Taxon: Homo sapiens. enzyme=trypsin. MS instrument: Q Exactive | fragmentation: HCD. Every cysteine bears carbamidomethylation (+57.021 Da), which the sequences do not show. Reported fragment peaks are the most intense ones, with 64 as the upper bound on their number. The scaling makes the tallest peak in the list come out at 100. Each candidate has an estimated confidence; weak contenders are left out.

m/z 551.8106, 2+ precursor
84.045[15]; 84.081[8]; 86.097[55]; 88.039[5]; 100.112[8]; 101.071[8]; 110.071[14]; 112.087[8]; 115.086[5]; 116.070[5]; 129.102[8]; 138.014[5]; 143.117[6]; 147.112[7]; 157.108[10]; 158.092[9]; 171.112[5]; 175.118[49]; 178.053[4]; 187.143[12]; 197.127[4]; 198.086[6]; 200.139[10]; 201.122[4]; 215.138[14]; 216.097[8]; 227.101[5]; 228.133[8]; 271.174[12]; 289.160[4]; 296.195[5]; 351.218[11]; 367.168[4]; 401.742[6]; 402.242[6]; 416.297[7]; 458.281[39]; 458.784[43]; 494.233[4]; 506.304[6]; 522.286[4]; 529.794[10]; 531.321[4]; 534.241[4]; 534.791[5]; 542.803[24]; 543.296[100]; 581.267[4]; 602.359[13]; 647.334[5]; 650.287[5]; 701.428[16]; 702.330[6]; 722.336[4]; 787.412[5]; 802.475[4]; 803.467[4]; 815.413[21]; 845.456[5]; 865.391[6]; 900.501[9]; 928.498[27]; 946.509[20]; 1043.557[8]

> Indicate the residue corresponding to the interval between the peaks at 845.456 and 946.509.
A gap of 101.053 fits threonine (T), residue mass 101.048.

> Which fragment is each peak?
175.118 y1 +R, 845.456 y7, 946.509 y8 +T, 702.330 b6, 815.413 b7 +I, 928.498 b8 +L, 157.108 y1-H2O, 158.092 y1-NH3, 271.174 y2-NH3, 900.501 a8, 542.803 prec-H2O++, 543.296 prec-NH3++, 143.117 internal-GI-CO, 171.112 internal-GI, 200.139 internal-QV-CO, 228.133 internal-QV, 84.045 Imm-Q-NH3, 86.097 Imm-L/I, 101.071 Imm-Q, 112.087 Imm-R-NH3

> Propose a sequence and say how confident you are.
RTQVCGILR
Confidence: confident